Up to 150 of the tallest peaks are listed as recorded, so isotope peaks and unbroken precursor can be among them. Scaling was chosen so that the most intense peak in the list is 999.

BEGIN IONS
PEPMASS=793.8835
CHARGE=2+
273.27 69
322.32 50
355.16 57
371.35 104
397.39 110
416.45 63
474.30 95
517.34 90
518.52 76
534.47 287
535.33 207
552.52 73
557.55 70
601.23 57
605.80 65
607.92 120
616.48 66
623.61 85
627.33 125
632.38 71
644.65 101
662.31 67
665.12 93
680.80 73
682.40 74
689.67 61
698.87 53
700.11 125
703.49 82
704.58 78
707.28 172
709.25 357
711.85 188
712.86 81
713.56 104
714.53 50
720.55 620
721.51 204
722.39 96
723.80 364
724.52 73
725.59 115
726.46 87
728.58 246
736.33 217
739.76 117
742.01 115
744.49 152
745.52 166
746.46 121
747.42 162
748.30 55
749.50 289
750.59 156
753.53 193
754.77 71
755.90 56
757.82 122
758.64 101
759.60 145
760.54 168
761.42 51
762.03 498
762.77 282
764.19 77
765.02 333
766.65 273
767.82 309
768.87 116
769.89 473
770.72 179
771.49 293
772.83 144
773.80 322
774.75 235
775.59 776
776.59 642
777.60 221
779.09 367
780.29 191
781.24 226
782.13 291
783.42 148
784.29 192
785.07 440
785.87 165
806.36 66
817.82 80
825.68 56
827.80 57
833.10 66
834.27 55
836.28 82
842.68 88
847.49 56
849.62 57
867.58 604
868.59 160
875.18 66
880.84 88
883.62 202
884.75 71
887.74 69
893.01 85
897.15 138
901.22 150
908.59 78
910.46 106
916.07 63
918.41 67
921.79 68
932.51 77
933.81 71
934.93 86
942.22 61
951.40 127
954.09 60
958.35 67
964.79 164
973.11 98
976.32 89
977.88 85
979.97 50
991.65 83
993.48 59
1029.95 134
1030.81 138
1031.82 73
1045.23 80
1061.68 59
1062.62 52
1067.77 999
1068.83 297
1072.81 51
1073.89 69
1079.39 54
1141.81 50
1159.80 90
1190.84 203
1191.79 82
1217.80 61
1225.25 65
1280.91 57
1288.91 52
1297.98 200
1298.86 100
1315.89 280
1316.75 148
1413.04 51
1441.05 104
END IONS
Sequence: EENFPQSQQQVPR (0.90)
Modifications: none
Elemental formula: C67H103N21O24
Error: +2.5 ppm
Bond coverage: 5 of 12
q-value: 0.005
Protein: Zeaxanthin epoxidase, chloroplastic (Zep1-2, D8SLH1)
Protein's organism: Selaginella moellendorffii
Precursor neutral mass: 1585.752 Da
Residues whose order the peaks leave open: P5-Q8, V11-R13
Annotated peaks: 371.35 (y3), 627.33 (y5), 1067.77 (y9), 534.47 (y9 2+), 607.92 (y10 2+), 665.12 (y11 2+), 720.55 (y12-H2O 2+), 355.16 (b3-H2O), 785.07 (parent-H2O 2+), 1068.83 (y9 isotope)

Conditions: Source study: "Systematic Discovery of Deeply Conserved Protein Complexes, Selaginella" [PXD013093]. The sample under study is from Selaginella moellendorffii. The sample: run type: fraction series; material: green tissue; extract: native protein extract, size exclusion chromatography; fraction: SEC fraction 20. Cleaved with trypsin. Measured on Orbitrap Fusion Lumos. Fragments were measured at unit resolution, so match them within 0.5 m/z.